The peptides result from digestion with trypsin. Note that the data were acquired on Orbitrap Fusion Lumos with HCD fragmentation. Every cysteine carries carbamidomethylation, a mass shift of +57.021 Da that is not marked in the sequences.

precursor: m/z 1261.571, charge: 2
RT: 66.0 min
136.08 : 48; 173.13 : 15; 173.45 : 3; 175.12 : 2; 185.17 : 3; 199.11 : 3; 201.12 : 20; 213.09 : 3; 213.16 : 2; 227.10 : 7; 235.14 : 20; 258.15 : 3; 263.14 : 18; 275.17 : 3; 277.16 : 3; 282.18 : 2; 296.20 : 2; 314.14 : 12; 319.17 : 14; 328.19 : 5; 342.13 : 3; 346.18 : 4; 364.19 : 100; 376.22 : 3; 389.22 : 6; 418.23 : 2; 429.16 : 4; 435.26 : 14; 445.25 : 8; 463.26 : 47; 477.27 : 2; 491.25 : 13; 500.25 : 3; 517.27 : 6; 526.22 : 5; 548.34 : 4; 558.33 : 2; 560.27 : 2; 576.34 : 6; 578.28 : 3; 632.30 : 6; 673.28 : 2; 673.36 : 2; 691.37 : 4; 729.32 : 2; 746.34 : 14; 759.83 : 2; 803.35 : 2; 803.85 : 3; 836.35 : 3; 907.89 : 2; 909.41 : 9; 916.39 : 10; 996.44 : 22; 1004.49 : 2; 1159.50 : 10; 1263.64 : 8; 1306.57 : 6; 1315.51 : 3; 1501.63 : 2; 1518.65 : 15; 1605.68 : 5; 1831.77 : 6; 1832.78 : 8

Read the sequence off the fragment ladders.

Precursor m/z 1261.571 at 2+ works out to 2521.127 Da neutral mass.

The y-ion series, read from the C-terminus, with a start of 19.018 (water plus a proton):
y2 275.17: +256.15 = a mass that would fit K + Q
y3 389.22: +114.05 = N
y4 517.27: +128.05 = Q
y5 632.30: +115.03 = D
y6 746.34: +114.04 = N
y7 909.41: +163.07 = Y
y8 996.44: +87.03 = S
y9 1159.50: +163.06 = Y
y10 1306.57: +147.07 = F
y12 1518.65: +212.08 = a mass that would fit D + P
y13 1605.68: +87.03 = S
y15 1831.77: +226.09 = a mass that would fit E + P
Last y ion to whole peptide (MH+): 690.36 = a gap, not read here

The b ladder begins at 1.007 (a proton) and is read from the N-terminus:
b2 201.12: +200.11 = a mass that would fit L/I + S, or T + V
b3 364.19: +163.07 = Y
b4 463.26: +99.07 = V
b5 576.34: +113.08 = L/I
b6 691.37: +115.03 = D
b(n) 1004.49: +313.12 = a gap, not read here

Partial sequence: <200.11>YVLD<226.09>S<212.08>FYSYNDQN<256.15>. I and L are not distinguished.

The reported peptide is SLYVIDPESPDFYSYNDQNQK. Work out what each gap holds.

SL weighs 200.116, for the gap of 200.11.
PE weighs 226.095, for the gap of 226.09.
PD weighs 212.080, for the gap of 212.08.
QK weighs 256.154, for the gap of 256.15.
The peptide's calculated mass is 2521.129 Da.

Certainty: confident, 99%
Ion assignments: {"275.17": "y2+", "389.22": "y3+", "517.27": "y4+", "632.30": "y5+", "746.34": "y6+", "909.41": "y7+", "996.44": "y8+", "1159.50": "y9+", "1306.57": "y10+", "1518.65": "y12+", "759.83": "y12++", "1605.68": "y13+", "803.35": "y13++", "1831.77": "y15+", "916.39": "y15++", "201.12": "b2+", "364.19": "b3+", "463.26": "b4+", "576.34": "b5+", "691.37": "b6+", "1004.49": "b9+", "258.15": "y2-NH3+", "500.25": "y4-NH3+", "729.32": "y6-NH3+", "1501.63": "y12-NH3+", "346.18": "b3-H2O+", "445.25": "b4-H2O+", "558.33": "b5-H2O+", "673.36": "b6-H2O+", "173.13": "a2+", "435.26": "a4+", "548.34": "a5+", "185.17": "int(VI-CO)", "199.11": "int(PE-CO)", "213.09": "int(DP)", "213.16": "int(VI)", "227.10": "int(PE)", "235.14": "int(YV-CO)", "263.14": "int(YV)", "277.16": "int(LY)", "314.14": "int(PES)", "328.19": "int(VID)", "342.13": "int(DPE)", "376.22": "int(LYV)", "429.16": "int(DPES)", "491.25": "int(YVID)", "526.22": "int(PESPD)", "673.28": "int(PESPDF)", "136.08": "immonium Y", "803.85": "y13++ M+1", "1832.78": "y15+ M+1"}